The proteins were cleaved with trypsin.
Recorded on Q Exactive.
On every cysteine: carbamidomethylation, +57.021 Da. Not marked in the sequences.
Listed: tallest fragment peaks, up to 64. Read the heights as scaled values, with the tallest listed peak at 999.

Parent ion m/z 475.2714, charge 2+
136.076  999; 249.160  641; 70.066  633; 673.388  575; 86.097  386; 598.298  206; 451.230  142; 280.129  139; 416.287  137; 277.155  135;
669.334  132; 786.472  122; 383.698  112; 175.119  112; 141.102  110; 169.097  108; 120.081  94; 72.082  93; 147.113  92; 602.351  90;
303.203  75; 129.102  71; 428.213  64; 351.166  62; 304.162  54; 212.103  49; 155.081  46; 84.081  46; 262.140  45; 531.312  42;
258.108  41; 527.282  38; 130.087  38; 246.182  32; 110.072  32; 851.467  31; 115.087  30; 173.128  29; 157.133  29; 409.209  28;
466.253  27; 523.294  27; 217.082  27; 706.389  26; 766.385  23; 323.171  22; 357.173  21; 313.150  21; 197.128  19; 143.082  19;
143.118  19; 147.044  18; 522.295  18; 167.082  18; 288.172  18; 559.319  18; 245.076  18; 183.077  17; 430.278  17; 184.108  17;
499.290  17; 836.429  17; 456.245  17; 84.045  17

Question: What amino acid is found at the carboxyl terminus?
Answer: K, lysine.

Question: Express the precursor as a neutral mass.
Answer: Taking the proton mass 1.00728 off the m/z and then multiplying by 2 gives 948.528 Da.

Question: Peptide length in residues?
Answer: Peptide length = 9 residues.

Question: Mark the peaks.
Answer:
y1 +K 147.113
y2 +V 246.182
y3 +G 303.203
y4 +L 416.287
y5 +D 531.312
y6 +A 602.351
y7 +A 673.388
y8 +L 786.472
b2 +YL 277.155
y1-H2O 129.102
y1-NH3 130.087
a2 249.160
int(AA-CO) 115.087
int(AA) 143.082
int(AAD) 258.108
imm V 72.082
imm K-NH3 84.081
imm L/I 86.097
imm Y 136.076

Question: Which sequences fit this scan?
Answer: YLAADLGVK, probability 99%

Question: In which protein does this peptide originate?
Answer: Enoyl-[acyl-carrier-protein] reductase [NADH] (fabI_2, A0A9W6LQZ6, Methylocystis echinoides), residues 182 to 190; it is shared, with other genes numbering 1.

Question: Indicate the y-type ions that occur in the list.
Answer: y1, y2, y3, y4, y5, y6, y7 and y8.